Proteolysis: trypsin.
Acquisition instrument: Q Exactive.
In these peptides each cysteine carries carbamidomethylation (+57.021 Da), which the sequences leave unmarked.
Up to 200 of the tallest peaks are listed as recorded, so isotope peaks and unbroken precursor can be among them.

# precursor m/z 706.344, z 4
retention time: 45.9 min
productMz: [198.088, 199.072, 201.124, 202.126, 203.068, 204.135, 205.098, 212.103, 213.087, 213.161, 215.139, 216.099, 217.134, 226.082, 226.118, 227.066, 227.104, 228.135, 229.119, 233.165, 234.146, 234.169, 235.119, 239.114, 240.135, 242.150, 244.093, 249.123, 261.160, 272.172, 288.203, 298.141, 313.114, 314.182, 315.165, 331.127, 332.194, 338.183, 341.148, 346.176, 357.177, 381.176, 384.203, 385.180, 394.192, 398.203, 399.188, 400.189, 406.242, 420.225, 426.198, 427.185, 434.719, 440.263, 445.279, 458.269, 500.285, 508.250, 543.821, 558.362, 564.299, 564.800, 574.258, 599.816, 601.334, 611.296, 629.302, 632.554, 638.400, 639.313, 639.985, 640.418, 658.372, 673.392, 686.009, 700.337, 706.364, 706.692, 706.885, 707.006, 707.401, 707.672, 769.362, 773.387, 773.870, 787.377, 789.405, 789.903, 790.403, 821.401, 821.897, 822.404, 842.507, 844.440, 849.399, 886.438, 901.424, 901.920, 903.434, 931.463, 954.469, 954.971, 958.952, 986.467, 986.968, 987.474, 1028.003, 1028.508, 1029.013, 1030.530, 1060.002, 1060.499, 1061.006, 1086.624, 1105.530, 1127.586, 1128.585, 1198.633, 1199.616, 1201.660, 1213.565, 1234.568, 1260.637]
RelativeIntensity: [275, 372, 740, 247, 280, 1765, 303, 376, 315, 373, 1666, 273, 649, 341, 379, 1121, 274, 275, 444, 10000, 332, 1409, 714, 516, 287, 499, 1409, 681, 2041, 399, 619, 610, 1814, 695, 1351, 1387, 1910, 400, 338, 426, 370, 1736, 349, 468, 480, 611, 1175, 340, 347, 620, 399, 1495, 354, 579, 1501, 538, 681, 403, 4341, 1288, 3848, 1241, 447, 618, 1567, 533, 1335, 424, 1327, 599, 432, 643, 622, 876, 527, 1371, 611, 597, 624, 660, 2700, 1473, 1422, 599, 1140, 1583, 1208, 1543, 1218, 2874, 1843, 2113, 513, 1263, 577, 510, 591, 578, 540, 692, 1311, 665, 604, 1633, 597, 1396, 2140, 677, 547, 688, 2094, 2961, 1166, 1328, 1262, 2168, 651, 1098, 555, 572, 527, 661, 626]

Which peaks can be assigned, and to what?
a2 233.165
y18^2 M+1 1060.499
y14^2 821.401
y18-CH4SO^2 1028.003
y14^2 M+2 822.404
y18^2 1060.002
b2 261.160
y3 332.194
y14^2 M+1 821.897
internal QDS-H2O 313.114
y2 204.135
y17^2 986.467
y14-CH4SO^2 M+1 789.903
y4 445.279
a2 M+1 234.169
y17^2 M+2 987.474
internal QDS 331.127
y3-NH3 315.165
y17-CH4SO^2 954.469
y5 558.362
y14-CH4SO^2 M+2 790.403
y14-CH4SO^2 789.405
y18^2 M+2 1061.006
y6 673.392
y3-H2O 314.182
y18-CH4SO^2 M+1 1028.508
y17-CH4SO^2 M+1 954.971
y11 1260.637
y17^2 M+1 986.968
y15^2 901.424
y15^2 M+1 901.920
y18-CH4SO^2 M+2 1029.013
y8^2 458.269
b5-NH3 574.258
internal IQD 357.177

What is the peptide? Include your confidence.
{"FIQDSIFGLCPHM[+15.9949]TEDNKDLIQGK": "99%"}

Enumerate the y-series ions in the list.
y2, y3, y4, y5, y6, y8, y11, y14, y15, y17 and y18.